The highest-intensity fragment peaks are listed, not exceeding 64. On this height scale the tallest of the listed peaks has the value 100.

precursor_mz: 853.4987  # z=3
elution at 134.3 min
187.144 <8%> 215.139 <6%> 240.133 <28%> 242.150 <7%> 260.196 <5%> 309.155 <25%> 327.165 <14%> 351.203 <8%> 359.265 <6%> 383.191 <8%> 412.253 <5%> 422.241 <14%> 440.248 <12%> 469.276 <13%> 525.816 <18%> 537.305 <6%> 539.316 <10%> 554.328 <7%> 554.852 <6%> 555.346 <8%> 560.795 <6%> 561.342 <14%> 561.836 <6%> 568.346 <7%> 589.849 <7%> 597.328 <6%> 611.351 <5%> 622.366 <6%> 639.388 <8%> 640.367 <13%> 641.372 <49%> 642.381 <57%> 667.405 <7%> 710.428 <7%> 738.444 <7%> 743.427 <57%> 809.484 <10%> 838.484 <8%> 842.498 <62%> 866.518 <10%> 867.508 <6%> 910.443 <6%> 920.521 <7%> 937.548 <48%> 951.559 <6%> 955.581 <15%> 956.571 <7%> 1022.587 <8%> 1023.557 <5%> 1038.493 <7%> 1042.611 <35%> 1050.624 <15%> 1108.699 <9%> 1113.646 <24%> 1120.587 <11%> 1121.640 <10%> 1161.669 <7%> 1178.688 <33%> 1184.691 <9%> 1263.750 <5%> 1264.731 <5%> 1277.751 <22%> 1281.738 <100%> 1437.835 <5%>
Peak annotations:
mz,ion
240.133,int. PAA
242.150,int. GAI
260.196,y2
327.165,int. PAAS
359.265,y3
383.191,int. PADV
412.253,int. NLLA
440.248,int. PAASL
537.305,b6-NH3
539.316,int. PAASLV
554.328,b6
641.372,y13++
642.381,y6
667.405,b7
738.444,b8
743.427,y7
809.484,b9
838.484,y18-NH3++
842.498,y8
866.518,b10
920.521,b11-NH3
937.548,b11
955.581,y9
1042.611,y10
1050.624,b12
1113.646,y11
1161.669,b14-NH3
1178.688,b14
1184.691,y12
1277.751,b15
1281.738,y13
1437.835,y15
Peptide matches:
1. VGGINLLAAGAIAGVPAASLVTPADVIK: 99%
Modified residues: none | Elemental formula: C116H200N30O34 | Theoretical neutral mass: 2557.4843 Da | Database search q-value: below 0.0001 | Residues whose order the peaks leave open: V1-L6, P23-D25, I27-K28

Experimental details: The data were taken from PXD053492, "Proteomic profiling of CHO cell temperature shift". The biological material was derived from Cricetulus griseus. Sample details: strain: CHO-K1 (monoclonal antibody producing); material: cells; medium: SFM-II; treatment: 37 °C (no shift). Proteolysis: trypsin. Precursors were fragmented using HCD; instrument: Orbitrap Eclipse.